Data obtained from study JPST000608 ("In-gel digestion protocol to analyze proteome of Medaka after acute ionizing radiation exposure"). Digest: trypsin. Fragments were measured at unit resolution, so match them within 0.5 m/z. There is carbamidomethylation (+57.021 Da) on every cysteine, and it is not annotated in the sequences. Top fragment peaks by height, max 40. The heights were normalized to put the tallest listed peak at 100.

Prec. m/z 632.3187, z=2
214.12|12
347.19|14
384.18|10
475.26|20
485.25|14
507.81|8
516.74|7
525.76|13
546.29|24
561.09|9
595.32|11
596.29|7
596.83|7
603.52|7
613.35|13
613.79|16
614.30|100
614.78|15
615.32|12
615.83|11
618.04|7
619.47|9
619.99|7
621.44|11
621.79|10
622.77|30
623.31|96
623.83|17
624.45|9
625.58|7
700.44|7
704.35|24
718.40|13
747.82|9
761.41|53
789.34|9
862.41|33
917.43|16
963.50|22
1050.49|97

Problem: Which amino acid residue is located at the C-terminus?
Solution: Arginine (R).

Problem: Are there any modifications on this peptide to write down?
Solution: No modifications to list.

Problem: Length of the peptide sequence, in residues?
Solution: It has 13 residues.

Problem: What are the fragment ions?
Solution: 347.19 (y3 +TAR), 475.26 (y4 +Q), 546.29 (y5 +A), 704.35 (y7 +AS), 761.41 (y8 +G), 862.41 (y9 +T), 963.50 (y10 +T), 1050.49 (y11 +S), 525.76 (y11²⁺), 214.12 (b2 +NV), 718.40 (b8), 789.34 (b9 +A), 917.43 (b10 +Q), 516.74 (y11-H2O²⁺), 384.18 (b4-H2O), 485.25 (b5-H2O), 613.35 (b7-H2O), 614.30 (b7-NH3), 700.44 (b8-H2O), 623.31 (precursor-H2O²⁺)

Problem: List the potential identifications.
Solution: NVSTTGASAQTAR
Match probability: 99%
Competing matches: nothing close